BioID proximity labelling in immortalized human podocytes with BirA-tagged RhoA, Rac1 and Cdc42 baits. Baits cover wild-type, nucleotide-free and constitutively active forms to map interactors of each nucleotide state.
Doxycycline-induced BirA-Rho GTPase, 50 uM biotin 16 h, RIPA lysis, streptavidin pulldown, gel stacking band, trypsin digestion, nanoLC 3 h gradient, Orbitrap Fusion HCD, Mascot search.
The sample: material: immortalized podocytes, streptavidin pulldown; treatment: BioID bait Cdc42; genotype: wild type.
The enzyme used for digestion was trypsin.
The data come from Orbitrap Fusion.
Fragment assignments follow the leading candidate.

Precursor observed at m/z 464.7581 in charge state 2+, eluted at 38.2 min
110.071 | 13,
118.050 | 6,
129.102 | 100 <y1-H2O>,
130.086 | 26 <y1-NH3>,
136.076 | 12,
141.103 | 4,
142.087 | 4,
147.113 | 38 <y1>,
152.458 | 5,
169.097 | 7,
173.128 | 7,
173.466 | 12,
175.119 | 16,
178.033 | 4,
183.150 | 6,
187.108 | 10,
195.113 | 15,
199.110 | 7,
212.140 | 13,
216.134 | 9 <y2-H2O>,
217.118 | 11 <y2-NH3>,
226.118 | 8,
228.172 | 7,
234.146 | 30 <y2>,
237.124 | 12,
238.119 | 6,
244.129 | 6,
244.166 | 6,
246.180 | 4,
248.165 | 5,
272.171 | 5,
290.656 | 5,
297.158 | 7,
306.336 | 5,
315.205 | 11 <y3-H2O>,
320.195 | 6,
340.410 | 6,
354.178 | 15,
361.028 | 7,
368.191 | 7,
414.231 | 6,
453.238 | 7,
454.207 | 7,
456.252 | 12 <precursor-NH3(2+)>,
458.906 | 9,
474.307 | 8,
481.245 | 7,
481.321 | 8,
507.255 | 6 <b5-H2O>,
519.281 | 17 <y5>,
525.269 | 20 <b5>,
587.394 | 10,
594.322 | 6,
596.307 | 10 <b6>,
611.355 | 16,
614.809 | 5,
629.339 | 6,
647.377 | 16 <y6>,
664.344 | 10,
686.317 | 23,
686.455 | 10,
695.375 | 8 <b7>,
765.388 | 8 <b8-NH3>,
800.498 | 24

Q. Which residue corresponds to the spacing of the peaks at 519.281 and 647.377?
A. The gap amounts to 128.096; the matching residue is lysine (K) at residue mass 128.095.

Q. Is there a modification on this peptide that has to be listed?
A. Yes, record cyclisation to pyroglutamate on the N-terminus.

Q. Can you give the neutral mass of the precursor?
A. 927.502 Da, found by subtracting 1.00728 from the m/z and multiplying the difference by 2.

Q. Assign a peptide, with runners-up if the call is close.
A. [Gln->pyro-Glu]-QAVKDAVSK (almost certain)